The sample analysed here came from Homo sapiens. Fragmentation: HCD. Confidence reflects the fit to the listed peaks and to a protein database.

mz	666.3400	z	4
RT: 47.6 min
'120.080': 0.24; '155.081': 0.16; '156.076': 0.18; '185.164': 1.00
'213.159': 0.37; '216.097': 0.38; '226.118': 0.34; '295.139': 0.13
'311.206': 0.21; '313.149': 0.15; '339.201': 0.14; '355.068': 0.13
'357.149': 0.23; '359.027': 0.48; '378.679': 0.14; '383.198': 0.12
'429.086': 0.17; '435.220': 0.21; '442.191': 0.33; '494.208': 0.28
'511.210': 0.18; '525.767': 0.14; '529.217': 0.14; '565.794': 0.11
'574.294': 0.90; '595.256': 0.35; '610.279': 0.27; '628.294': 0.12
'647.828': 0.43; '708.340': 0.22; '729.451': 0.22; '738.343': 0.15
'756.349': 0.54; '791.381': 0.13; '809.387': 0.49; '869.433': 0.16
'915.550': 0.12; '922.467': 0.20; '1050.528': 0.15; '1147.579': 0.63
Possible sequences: {"VIPSQESVQLASQ(+0.98)FPGAITLTHSGGH": "moderate, 75%", "VIPSQESVQ(+0.98)LASQFPGAITLTHSGGH": "very low, 5%", "VIPSQ(+0.98)ESVQLASQFPGAITLTHSGGH": "very low, 5%"}
Peak annotations for the leading candidate: imm(F) at 120.080, int(PG) at 155.081, y1 at 156.076, a2 at 185.164, b2 at 213.159, int(SQ) at 216.097, int(PGA) at 226.118, int(PSQ-H2O) at 295.139, int(PSQ) at 313.149, int(PGAI) at 339.201, y4 at 357.149, y12(3+) at 383.198, int(PSQE) at 442.191, y5 at 494.208, y11(2+) at 525.767, y12(2+) at 574.294, y6 at 595.256, int(PSQESV) at 628.294, y13(2+) at 647.828, y7 at 708.340, y16(2+) at 791.381, y8 at 809.387, y9 at 922.467, y11 at 1050.528, y12 at 1147.579